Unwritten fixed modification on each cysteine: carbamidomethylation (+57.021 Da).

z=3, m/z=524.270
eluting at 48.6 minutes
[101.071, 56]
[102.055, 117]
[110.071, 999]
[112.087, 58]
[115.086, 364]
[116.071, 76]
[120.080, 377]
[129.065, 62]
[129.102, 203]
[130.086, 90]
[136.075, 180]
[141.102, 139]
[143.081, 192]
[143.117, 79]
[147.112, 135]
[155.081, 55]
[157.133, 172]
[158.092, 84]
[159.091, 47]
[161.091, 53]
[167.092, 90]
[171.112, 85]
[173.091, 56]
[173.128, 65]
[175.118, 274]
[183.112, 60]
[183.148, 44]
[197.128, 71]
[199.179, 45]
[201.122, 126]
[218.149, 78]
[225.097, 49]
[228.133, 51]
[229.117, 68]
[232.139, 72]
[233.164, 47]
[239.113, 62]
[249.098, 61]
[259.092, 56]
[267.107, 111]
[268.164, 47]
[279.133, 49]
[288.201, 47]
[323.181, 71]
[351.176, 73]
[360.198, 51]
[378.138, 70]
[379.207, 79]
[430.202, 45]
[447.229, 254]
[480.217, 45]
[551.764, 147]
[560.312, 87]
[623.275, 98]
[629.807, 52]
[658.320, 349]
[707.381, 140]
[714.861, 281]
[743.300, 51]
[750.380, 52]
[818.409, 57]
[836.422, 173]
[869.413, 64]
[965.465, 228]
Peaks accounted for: 175.118 -> y1 +R | 360.198 -> y3 +GQ | 447.229 -> y4 +S | 560.312 -> y5 +I | 707.381 -> y6 +F | 836.422 -> y7 +E | 965.465 -> y8 +E | 551.764 -> y9++ +H | 629.807 -> y11++ +GV | 658.320 -> y12++ +G | 714.861 -> y13++ +I | 750.380 -> y14++ +A | 143.081 -> b2 +AA | 158.092 -> y1-NH3 | 430.202 -> y4-NH3 | 818.409 -> y7-H2O | 115.086 -> a2 | 143.117 -> int. IG-CO | 171.112 -> int. IG | 173.128 -> int. IS-CO | 183.112 -> int. IS-H2O | 201.122 -> int. IS | 228.133 -> int. IGG | 239.113 -> int. HE-CO | 249.098 -> int. HE-H2O | 259.092 -> int. EE | 267.107 -> int. HE | 351.176 -> int. GGVH | 101.071 -> immonium Q | 102.055 -> immonium E | 110.071 -> immonium H | 112.087 -> immonium R-NH3 | 120.080 -> immonium F
Sequence: AAIGGVHEEFISGQR, secure
Calculated monoisotopic mass: 1569.7900 Da
Bond coverage: 12 of 14
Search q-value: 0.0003

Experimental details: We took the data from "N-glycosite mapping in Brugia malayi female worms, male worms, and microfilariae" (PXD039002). The material is from Brugia malayi. The digestion used trypsin. Run on Q Exactive, fragmented with HCD.